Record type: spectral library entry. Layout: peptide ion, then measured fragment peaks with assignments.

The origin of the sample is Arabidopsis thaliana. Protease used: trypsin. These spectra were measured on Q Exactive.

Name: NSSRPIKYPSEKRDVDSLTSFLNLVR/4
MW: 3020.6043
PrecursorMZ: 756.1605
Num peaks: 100
387.270 4 y3+
403.235 13
418.698 8
445.206 5
454.236 3
459.764 9
464.760 12 b8-H2O++
468.235 5
473.763 20 b8++
501.297 27
507.749 3
516.316 11
522.290 5 b9++
564.285 5
575.315 4
589.280 3
599.843 5
608.275 6
614.407 36 y5+
624.999 9 b16+++
638.326 4 b6-NH3+
647.664 5
654.009 13 b17+++
655.352 7 b6+
663.385 17
672.383 7
676.352 7
682.364 30
685.686 12
691.706 32 b18+++
693.377 3
710.386 6
716.043 5
719.383 16
721.368 7
725.384 25 b19+++
733.381 7
738.405 13
742.392 14
747.409 11
748.384 23
751.652 26 p-H2O++++
754.388 18 b20+++
761.471 33 y6+
774.418 5
779.367 4
783.452 29 b7+
791.453 14
794.071 5
797.409 10
803.419 9 b21+++
818.376 4
829.936 4 b14++
836.393 43
848.504 62 y7+
877.424 7
879.444 12
881.995 7 y15++
902.483 5
918.517 12 a8+
920.479 8
927.470 12
928.496 6 b8-H2O+
930.505 6
935.461 68
936.988 12 b16++
941.180 4
946.516 32 b8+
949.552 54 y8+
962.989 5
969.864 12 y25+++
971.497 20 b17-H2O++
980.502 19 b17++
990.034 16 y17++
1014.516 4
1023.049 24
1028.040 8 b18-H2O++
1029.542 17 y18-H2O++
1030.525 7
1037.044 38 b18++
1038.561 100 y18++
1048.546 25
1065.544 7
1074.522 9
1078.559 19 b19-H2O++
1087.558 8 b19++
1092.536 40
1099.567 5
1113.566 5 b10-NH3+
1120.095 17 y19++
1122.074 30 b20-H2O++
1127.567 4
1131.076 18 b20++
1149.678 15 y10+
1177.582 12
1190.609 9
1203.566 13
1204.611 23 b21++
1221.582 28
1228.624 5
Est. probability: 0.99